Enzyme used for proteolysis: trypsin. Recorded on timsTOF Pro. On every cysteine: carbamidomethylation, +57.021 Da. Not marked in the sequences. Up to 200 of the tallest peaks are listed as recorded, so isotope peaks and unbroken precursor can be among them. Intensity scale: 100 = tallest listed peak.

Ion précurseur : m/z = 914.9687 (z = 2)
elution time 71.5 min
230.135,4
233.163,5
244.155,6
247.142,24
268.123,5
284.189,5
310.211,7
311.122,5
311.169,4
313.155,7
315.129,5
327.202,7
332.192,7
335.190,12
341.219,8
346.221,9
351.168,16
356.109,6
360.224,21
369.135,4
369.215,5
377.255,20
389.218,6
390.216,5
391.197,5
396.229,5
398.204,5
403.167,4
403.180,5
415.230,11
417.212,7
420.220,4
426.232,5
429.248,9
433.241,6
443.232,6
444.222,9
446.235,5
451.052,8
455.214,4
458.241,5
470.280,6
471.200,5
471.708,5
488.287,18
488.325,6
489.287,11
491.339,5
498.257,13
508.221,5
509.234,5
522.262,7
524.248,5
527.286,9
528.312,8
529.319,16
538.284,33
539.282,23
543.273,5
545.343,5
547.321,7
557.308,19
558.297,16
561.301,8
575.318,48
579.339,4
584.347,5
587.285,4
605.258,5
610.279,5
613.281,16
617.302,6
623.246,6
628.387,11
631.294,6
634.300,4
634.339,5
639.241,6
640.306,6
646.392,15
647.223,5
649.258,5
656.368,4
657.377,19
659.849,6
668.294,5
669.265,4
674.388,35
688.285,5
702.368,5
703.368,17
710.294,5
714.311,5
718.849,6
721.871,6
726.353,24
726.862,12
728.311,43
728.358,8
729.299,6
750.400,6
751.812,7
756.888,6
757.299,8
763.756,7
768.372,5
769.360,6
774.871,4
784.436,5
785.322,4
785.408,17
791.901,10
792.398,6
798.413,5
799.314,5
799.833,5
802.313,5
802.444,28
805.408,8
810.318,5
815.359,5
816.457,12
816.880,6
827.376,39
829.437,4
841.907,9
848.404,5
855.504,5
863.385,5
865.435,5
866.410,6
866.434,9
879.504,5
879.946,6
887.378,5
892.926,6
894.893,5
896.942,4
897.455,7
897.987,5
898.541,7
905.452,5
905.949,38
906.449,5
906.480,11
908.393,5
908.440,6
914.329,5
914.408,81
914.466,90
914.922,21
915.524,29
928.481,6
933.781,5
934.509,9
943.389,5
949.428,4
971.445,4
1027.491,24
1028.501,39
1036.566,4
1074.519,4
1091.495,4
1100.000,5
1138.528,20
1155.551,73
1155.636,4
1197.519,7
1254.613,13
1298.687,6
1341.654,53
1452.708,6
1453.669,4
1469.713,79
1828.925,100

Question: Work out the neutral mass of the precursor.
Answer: Result 1827.923 Da; calc: (m/z − 1.00728) × 2.

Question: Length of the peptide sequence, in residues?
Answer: The peptide has 16 residues.

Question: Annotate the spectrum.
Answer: 335.190 is y3 +TSK | 498.257 is y4 +Y | 613.281 is y5 +D | 728.311 is y6 +D | 827.376 is y7 +V | 1027.491 is y9 +LS | 1155.551 is y10 +Q | 1254.613 is y11 +V | 1341.654 is y12 +S | 1469.713 is y13 +Q | 791.901 is y14++ +I | 865.435 is y15++ +F | 247.142 is b2 +VF | 360.224 is b3 +I | 488.287 is b4 +Q | 575.318 is b5 +S | 674.388 is b6 +V | 802.444 is b7 +Q | 710.294 is y6-H2O | 1138.528 is y10-NH3 | 726.353 is y13-H2O++ | 470.280 is b4-H2O | 557.308 is b5-H2O | 558.297 is b5-NH3 | 656.368 is b6-H2O | 784.436 is b7-H2O | 785.408 is b7-NH3 | 547.321 is a5 | 646.392 is a6 | 905.949 is parent-H2O++ | 1828.925 is parent | 341.219 is VQL internal | 389.218 is FIQ internal | 489.287 is b4 isotope | 792.398 is y14++ isotope | 906.449 is parent-H2O++ isotope

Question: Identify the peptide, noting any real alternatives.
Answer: VFIQSVQLSVDDYTSK
Match probability: 0.99

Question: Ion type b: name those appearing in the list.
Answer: b2, b3, b4, b5, b6 and b7.

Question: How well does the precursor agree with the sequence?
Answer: The calculated m/z comes out at 914.9700, for an error of -1.4 ppm.

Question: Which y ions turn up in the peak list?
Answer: y3, y4, y5, y6, y7, y9, y10, y11, y12, y13, y14 and y15.